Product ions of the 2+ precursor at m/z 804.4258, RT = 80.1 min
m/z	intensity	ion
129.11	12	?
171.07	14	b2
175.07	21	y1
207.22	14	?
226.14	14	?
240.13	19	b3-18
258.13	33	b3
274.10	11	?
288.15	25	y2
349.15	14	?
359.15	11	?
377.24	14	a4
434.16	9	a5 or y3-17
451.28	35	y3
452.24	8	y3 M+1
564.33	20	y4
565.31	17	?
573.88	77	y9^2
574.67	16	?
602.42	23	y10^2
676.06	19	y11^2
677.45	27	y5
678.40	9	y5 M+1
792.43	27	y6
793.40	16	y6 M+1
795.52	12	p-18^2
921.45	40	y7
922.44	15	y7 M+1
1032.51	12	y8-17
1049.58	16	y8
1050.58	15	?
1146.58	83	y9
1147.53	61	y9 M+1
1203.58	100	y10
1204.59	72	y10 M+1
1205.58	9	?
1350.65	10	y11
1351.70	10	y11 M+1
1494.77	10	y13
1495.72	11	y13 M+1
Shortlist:
#1 IGSFGPQEDLLYLR: near certain
Modifications: none
Precursor mass error: +1.0 ppm
Backbone bonds with an ion: 13 of 13
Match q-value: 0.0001

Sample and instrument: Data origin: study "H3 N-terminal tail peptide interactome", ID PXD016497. organism=Xenopus laevis. Experimental condition: material: egg extract; extract: biotinylated H3.3 N-terminal tail peptide pull-down, streptavidin beads. Enzyme: trypsin. How were the spectra acquired? On Orbitrap Fusion, using HCD. Fragment masses are of low resolution, good to about 0.5 m/z.